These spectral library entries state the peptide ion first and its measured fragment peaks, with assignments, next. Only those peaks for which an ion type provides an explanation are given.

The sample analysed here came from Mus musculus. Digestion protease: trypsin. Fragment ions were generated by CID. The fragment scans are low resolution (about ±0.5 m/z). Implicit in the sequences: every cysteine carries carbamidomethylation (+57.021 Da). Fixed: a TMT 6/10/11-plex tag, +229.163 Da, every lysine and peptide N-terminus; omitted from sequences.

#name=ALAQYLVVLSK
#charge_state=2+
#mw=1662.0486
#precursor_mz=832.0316
#m/z;intensity;assignment
376.28;0.24;y1
414.27;0.13;b2
463.23;0.25;y2
485.19;0.12;b3
576.32;0.30;y3
577.35;0.15;y3 isotope
613.28;0.14;b4
675.35;0.44;y4
676.26;0.25;y4 isotope
823.39;1.00;precursor-H2O++
988.41;0.18;b7
Reliability: near certain

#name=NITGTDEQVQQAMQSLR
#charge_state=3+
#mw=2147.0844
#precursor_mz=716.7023
#m/z;intensity;assignment
288.26;0.14;y2
375.20;0.43;y3
376.15;0.10;y3 isotope
456.93;0.07;b2
480.96;0.25;y8++ or b7++
503.11;0.27;y4
504.05;0.12;y4 isotope
530.95;0.08;y9++
544.75;0.19;b8++
558.23;0.07;b3
594.43;0.84;b9++
634.21;0.25;y5
688.16;0.09;y6-NH3 or a5
705.21;0.47;y6
706.18;0.10;y6 isotope
710.50;0.36;precursor-H2O+++
722.57;0.16;b11++
757.68;1.00;b12++
823.58;0.51;b13++
831.41;0.10;b6
833.12;0.21;y7
834.30;0.10;y7 isotope
931.29;0.40;b15++
961.15;0.25;y8
962.07;0.12;y8 isotope
1088.27;0.07;b8
1187.34;0.17;b9
Reliability: near certain

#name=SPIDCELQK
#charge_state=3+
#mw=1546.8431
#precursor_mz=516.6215
#m/z;intensity;assignment
252.58;0.15;y2++
309.30;0.28;y3++
373.60;0.05;y4++
376.18;1.00;y1
377.08;0.15;y1 isotope
401.60;0.07;b5++
444.80;0.09;y5-H2O++
457.22;0.04;b6-H2O++
466.20;0.57;b6++
487.16;0.10;y2-NH3
502.61;0.09;y6-NH3++ or y6-H2O++
504.20;0.94;y2
511.15;0.08;y6++
522.75;0.74;b7++
527.19;0.16;b3
577.77;0.05;b8-H2O++
586.66;0.33;b8++
617.25;0.14;y3
642.10;0.12;b4
802.17;0.06;b5
931.18;0.55;b6
932.18;0.14;b6 isotope
1044.26;0.09;b7
Reliability: near certain

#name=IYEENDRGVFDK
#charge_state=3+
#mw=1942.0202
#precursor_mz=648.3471
#m/z;intensity;assignment
315.16;0.04;a1
343.13;0.07;b1
376.18;0.40;y1
377.18;0.09;y1 isotope
475.90;0.72;y6++
491.14;0.09;y2
492.16;0.03;y2 isotope
506.29;0.05;b2
533.07;0.02;y7++
575.40;0.27;b7++
590.79;0.21;y8++
603.84;0.05;b8++
635.11;0.20;b3
636.25;0.07;b3 isotope
638.11;0.16;y3
639.14;0.09;y3 isotope
654.90;0.22;y9++
726.75;0.05;b10++
737.09;0.03;y4
738.07;0.02;y4 isotope
764.14;0.11;b4
765.18;0.04;b4 isotope
784.53;1.00;b11++
801.03;0.38;y11++
878.08;0.03;b5
993.15;0.18;b6
994.20;0.13;b6 isotope
1189.32;0.04;b8-NH3
1190.30;0.02;b8-NH3 isotope
Reliability: near certain

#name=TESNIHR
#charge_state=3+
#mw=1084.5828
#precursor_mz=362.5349
#m/z;intensity;assignment
156.64;0.03;y2++
175.14;0.05;y1
213.29;0.05;y3++
270.25;0.03;y4++
312.18;0.27;y2
313.60;0.17;y5++
322.29;0.04;b4-H2O++
356.83;1.00;precursor-H2O+++
425.26;0.10;y3
426.35;0.01;y3 isotope
456.14;0.06;b6++
460.24;0.12;b2
461.13;0.02;b2 isotope
529.29;0.03;b3-H2O
539.29;0.02;y4
547.24;0.05;b3
661.20;0.18;b4
662.26;0.04;b4 isotope
Reliability: near certain